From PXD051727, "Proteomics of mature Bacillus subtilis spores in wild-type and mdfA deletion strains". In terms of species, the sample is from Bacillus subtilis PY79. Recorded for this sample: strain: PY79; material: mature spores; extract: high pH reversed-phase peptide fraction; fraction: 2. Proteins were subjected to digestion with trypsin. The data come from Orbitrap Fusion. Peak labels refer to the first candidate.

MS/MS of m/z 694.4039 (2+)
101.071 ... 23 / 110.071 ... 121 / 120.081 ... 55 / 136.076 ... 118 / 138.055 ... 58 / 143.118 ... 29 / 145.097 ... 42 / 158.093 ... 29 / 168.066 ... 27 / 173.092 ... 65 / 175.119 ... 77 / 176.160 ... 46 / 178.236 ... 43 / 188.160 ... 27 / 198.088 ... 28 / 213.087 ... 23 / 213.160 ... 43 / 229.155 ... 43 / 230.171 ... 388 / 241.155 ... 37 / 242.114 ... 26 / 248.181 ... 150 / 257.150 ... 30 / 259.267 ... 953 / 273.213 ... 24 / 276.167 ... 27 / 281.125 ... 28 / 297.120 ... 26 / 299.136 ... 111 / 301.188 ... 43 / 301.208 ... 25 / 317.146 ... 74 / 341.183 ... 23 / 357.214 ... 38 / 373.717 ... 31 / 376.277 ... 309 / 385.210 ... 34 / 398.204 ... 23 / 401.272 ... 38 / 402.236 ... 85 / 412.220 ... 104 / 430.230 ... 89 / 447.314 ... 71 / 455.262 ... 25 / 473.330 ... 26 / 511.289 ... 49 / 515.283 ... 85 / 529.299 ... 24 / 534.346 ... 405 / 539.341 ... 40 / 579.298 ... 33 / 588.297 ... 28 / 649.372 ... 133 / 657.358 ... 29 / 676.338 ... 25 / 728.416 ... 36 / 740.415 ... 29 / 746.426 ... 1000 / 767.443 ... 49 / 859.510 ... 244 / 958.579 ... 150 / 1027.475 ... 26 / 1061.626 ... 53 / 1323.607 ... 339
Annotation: y1 at 376.277 | y2 at 447.314 | y3 at 534.346 | y4 at 649.372 | y5 at 746.426 | y6 at 859.510 | y7 at 958.579 | b2 at 173.092 | b4 at 317.146 | b5 at 430.230 | b6 at 529.299 | y5-H2O at 728.416 | b3-H2O at 242.114 | b4-H2O at 299.136 | b5-H2O at 412.220 | b6-H2O at 511.289 | a2 at 145.097 | a5 at 402.236 | internal PD at 213.087 | internal IV at 213.160 | internal SGIV at 357.214 | whole tag at 230.171
Peptide: TASGIVLPDSAK[+229.1629]
Assignment confidence: very strong
PTMs: a TMT 6/10/11-plex tag on K12
Chemical formula: C58[13C]4H107N14[15N]O20
Calculated monoisotopic mass: 1386.7921 Da
Precursor error: +0.8 ppm
Bond coverage: 9 of 11
Residues whose order the peaks leave open: T1-A2, S3-G4